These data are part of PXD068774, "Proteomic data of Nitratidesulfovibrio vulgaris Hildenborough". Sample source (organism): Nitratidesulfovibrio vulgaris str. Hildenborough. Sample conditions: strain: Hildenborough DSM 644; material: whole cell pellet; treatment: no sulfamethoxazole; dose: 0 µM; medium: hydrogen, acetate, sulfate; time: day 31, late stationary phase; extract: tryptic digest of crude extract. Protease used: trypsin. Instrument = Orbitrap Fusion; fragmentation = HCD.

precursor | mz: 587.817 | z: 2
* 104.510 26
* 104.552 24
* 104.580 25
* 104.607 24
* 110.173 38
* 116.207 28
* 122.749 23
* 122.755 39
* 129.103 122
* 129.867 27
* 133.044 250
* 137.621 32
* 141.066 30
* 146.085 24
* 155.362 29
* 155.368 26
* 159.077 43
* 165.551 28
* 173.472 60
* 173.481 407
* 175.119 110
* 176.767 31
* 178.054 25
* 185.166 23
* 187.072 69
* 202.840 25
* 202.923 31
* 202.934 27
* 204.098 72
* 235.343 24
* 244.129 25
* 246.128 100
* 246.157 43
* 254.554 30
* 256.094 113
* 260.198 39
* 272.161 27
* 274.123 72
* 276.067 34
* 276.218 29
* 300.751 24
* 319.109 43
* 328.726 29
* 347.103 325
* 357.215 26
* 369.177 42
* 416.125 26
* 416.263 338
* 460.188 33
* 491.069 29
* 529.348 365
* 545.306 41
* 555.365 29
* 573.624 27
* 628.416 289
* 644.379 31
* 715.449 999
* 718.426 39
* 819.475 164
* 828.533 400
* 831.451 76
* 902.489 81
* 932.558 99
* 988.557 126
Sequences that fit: {"ADC[Carbamidomethyl]LSVLGLAR": "99%"}
Modified residues: carbamidomethylation on C3
Elemental formula: C49H87N15O16S
Theoretical neutral mass: 1173.6176 Da
Matched intensity: 62%
Cleavages seen: 8 of 10
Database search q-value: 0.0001
Protein: Phenylalanine--tRNA ligase beta subunit (pheT, Q728S0)
Organism: Nitratidesulfovibrio vulgaris
Order not fixed by the main ion series: A1-D2, G8-L9
Assigned peaks: 133.044 (imm C(cam)); 159.077 (a2); 175.119 (y1); 187.072 (b2); 246.128 (internal C[Carbamidomethyl]L-CO); 246.157 (y2); 274.123 (internal C[Carbamidomethyl]L); 276.067 (internal DC[Carbamidomethyl]); 319.109 (a3); 347.103 (b3); 357.215 (internal SVLG); 416.263 (y4); 460.188 (b4); 529.348 (y5); 628.416 (y6); 715.449 (y7); 828.533 (y8); 988.557 (y9)